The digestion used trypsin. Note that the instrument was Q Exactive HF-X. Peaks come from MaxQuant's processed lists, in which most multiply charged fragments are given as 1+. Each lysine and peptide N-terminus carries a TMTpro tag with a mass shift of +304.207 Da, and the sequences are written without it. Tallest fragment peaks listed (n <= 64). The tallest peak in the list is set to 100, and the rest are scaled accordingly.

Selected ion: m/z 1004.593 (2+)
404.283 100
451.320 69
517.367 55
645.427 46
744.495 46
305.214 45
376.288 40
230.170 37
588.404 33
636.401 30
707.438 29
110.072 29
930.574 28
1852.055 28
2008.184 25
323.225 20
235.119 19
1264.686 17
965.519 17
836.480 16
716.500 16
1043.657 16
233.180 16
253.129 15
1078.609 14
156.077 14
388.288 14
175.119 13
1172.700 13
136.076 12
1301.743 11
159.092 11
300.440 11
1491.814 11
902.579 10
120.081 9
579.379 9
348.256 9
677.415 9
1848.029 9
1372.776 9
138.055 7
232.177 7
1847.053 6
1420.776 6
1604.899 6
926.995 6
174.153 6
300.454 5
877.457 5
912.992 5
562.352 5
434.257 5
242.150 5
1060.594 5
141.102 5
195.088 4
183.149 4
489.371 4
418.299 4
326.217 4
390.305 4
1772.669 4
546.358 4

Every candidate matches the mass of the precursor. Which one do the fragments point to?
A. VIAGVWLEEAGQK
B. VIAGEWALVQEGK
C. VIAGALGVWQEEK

A
b and y ion matches: 21 for A, 8 for B and 8 for C.

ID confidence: secure, 99%
Fragment ions:
159.092	W immonium
242.150	int. IAG
305.214	whole tag
376.288	a1
404.283	b1
451.320	y1
489.371	a2
517.367	b2
562.352	y2-NH3
579.379	y2
588.404	b3
636.401	y3
645.427	b4
707.438	y4
716.500	a5
744.495	b5
836.480	y5
902.579	a6
930.574	b6
965.519	y6
1043.657	b7
1060.594	y7-H2O
1078.609	y7
1172.700	b8
1264.686	y8
1301.743	b9
1372.776	b10
1420.776	y10
1491.814	y11
1604.899	y12
2008.184	prec